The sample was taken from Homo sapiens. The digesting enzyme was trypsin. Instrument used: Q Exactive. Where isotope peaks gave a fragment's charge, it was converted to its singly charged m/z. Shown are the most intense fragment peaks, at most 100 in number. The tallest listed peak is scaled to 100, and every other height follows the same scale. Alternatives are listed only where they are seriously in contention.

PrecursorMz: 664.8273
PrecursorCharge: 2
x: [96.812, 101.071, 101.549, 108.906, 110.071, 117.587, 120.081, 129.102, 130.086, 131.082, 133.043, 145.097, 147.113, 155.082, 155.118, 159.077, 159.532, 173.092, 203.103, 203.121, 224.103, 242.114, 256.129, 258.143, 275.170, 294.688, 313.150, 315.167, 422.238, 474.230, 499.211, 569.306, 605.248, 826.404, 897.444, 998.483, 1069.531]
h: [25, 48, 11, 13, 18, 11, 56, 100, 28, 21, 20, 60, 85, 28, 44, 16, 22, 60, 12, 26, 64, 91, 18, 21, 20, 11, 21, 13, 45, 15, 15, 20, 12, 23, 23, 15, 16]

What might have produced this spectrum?
ASTATAEQFFQK
Estimated confidence: 99%

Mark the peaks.
y_1 at 147.113, y_2 at 275.170, y_3 at 422.238, y_4 at 569.306, y_6 at 826.404, y_7 at 897.444, y_8 at 998.483, y_9 at 1069.531, b_2 at 159.077, y_1-H2O at 129.102, y_1-NH3 at 130.086, y_2-NH3 at 258.143, b_3-H2O at 242.114, b_4-H2O at 313.150, a_2 at 131.082, int(TA-CO) at 145.097, int(TA-H2O) at 155.082, int(TA) at 173.092, Q immonium at 101.071, F immonium at 120.081

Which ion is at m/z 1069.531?
The peak at m/z 1069.531 is the ion y_9, which here means the last 9 residues (ATAEQFFQK), charge 1+.

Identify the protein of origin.
Protein kinase C-binding protein NELL2 (NELL2, Q99435), residues 69 to 80.